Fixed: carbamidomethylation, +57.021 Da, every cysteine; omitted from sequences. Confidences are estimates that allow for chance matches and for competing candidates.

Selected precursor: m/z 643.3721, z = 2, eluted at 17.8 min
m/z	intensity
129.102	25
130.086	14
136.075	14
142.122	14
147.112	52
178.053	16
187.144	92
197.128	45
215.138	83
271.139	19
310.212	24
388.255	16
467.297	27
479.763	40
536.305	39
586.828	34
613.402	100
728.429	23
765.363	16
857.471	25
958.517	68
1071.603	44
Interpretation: ITLTEDPKAAVK [50%] or LTLTEDPKAAVK [50%]
I/L variants: identical fragment masses.
Ion assignments (best match):
  129.102 y1-H2O
  130.086 y1-NH3
  147.112 y1
  187.144 a2
  197.128 b2-H2O
  215.138 b2
  310.212 b3-H2O
  388.255 y4
  467.297 int(PKAAV)
  479.763 y9 2+
  536.305 y10 2+
  586.828 y11 2+
  613.402 y6
  728.429 y7
  857.471 y8
  958.517 y9
  1071.603 y10

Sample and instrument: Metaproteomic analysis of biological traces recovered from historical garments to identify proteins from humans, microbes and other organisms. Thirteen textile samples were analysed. Digestion of the proteins employed trypsin. What were the spectra measured on? Orbitrap Astral.